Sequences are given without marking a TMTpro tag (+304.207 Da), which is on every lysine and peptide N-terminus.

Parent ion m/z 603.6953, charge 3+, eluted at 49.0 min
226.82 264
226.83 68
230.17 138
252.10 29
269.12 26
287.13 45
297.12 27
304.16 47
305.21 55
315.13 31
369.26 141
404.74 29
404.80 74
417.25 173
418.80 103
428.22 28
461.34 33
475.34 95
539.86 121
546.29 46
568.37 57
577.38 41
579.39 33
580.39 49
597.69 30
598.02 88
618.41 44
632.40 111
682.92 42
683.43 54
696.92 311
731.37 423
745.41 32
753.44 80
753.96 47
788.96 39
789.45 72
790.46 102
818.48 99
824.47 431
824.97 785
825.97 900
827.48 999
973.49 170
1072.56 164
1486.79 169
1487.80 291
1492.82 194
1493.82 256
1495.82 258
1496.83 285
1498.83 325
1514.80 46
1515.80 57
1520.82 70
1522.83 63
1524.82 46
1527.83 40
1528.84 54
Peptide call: KVLEGQEIER (0.99)
Elemental formula: C67[13C]14H139N17[15N]4O24 | Calculated monoisotopic mass: 1808.0653 Da | Explained intensity: 25% | Cleavages seen: 8 of 9 | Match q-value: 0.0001 | Source protein: Protein translocase subunit SecA (secA, Q6MR29) | Protein positions: 652-661 | Organism: Bdellovibrio bacteriovorus | Measured neutral mass: 1808.064 Da | Residues whose order the peaks leave open: E9-R10
Peak assignments: 304.16: y2, 417.25: y3, 546.29: y4, 731.37: y6, 973.49: y8, 1072.56: y9, 369.26: b1++, 418.80: b2++, 475.34: b3++, 539.86: b4++, 568.37: b5++, 632.40: b6++, 696.92: b7++, 287.13: y2-NH3, 597.69: precursor-H2O+++, 598.02: precursor-NH3+++, 297.12: EGQ-H2O internal, 315.13: EGQ internal, 428.22: LEGQ internal, 305.21: tag ion

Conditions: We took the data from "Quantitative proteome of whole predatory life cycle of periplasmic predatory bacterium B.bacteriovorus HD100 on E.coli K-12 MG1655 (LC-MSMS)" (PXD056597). Material from Bdellovibrio bacteriovorus HD100 was analysed. Sample conditions: strain: HD100 and K-12 MG1655; material: cell pellet; genotype: wild type; medium: Ca/HEPES buffer. Proteins were cut into peptides with trypsin. Note that the instrument was Orbitrap Fusion Lumos.